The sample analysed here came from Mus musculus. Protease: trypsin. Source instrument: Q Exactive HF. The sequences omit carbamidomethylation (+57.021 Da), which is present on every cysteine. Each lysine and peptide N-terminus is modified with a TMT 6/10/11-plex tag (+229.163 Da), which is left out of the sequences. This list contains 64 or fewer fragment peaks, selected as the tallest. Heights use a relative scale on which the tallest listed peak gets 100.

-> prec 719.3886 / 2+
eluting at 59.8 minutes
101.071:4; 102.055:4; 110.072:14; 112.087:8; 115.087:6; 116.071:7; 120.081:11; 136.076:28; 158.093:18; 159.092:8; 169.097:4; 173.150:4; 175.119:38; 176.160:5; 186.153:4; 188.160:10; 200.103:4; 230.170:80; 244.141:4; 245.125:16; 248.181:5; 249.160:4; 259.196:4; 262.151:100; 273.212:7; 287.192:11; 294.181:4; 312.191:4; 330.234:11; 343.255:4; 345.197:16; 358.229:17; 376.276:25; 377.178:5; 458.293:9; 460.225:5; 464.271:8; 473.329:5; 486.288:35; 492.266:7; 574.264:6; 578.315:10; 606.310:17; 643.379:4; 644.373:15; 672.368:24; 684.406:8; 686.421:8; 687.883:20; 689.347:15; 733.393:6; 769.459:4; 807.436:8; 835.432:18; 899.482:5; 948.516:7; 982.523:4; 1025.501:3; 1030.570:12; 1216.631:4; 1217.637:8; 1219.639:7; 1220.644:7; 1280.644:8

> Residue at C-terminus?
Arginine (R)

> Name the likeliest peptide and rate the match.
1. GAQWYLIDSR [99%]

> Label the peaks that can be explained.
101.071 [imm. Q], 112.087 [imm. R-NH3], 136.076 [imm. Y], 158.093 [y1-NH3], 159.092 [imm. W], 175.119 [y1], 200.103 [internal AQ], 230.170 [tag ion], 244.141 [y2-H2O], 245.125 [y2-NH3], 259.196 [a1], 262.151 [y2], 287.192 [b1], 330.234 [a2], 358.229 [b2], 377.178 [y3], 458.293 [a3], 486.288 [b3], 644.373 [a4], 672.368 [b4], 807.436 [a5], 835.432 [b5], 948.516 [b6]

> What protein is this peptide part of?
Ubiquitin carboxyl-terminal hydrolase 4 (Usp4, P35123), residues 31 to 40.

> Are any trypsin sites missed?
Missed sites: 0.

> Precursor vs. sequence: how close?
Compared with the calculated m/z (719.3880), the error amounts to +0.8 ppm.